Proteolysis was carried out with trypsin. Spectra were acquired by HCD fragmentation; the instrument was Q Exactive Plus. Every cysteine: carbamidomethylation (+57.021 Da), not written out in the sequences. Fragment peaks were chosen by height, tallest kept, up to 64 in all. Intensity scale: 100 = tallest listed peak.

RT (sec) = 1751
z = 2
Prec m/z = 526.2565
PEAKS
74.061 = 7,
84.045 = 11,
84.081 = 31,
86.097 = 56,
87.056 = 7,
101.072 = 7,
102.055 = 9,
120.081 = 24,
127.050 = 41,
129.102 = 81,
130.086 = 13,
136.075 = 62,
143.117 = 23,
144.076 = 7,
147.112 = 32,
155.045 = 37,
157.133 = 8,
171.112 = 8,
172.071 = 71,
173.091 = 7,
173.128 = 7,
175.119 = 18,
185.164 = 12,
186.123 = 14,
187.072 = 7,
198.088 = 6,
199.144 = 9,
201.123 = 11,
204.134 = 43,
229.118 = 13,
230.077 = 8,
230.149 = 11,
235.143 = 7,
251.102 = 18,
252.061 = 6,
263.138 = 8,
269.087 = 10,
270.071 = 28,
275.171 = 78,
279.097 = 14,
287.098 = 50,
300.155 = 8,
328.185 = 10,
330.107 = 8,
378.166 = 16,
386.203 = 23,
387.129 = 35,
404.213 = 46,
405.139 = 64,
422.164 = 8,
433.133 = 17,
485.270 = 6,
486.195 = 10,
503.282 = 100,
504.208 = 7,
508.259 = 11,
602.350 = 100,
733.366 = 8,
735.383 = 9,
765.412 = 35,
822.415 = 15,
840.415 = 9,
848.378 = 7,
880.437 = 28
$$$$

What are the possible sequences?
GNDYVVEAGK [near certain, 99%]

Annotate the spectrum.
y1 +K = 147.11 | y2 +G = 204.13 | y3 +A = 275.17 | y4 +E = 404.21 | y5 +V = 503.28 | y6 +V = 602.35 | y7 +Y = 765.41 | y8 +D = 880.44 | b2 +GN = 172.07 | b3 +D = 287.10 | b8 = 848.38 | y1-18 = 129.10 | y1-17 = 130.09 | y2-18 = 186.12 | y4-18 = 386.20 | y5-18 = 485.27 | b2-17 = 155.05 | b3-18 = 269.09 | b3-17 = 270.07 | b4-17 = 433.13 | a2 = 144.08 | internal-VV = 199.14 | internal-VE-28 = 201.12 | internal-VE = 229.12 | internal-ND = 230.08 | internal-YV-28 = 235.14 | internal-DY-28 = 251.10 | internal-YV = 263.14 | internal-DY = 279.10 | internal-VEA = 300.16 | internal-VVE = 328.19 | internal-DYV = 378.17 | imm(E-18) = 84.05 | imm(K-17) = 84.08 | imm(N) = 87.06 | imm(E) = 102.06 | imm(Y) = 136.08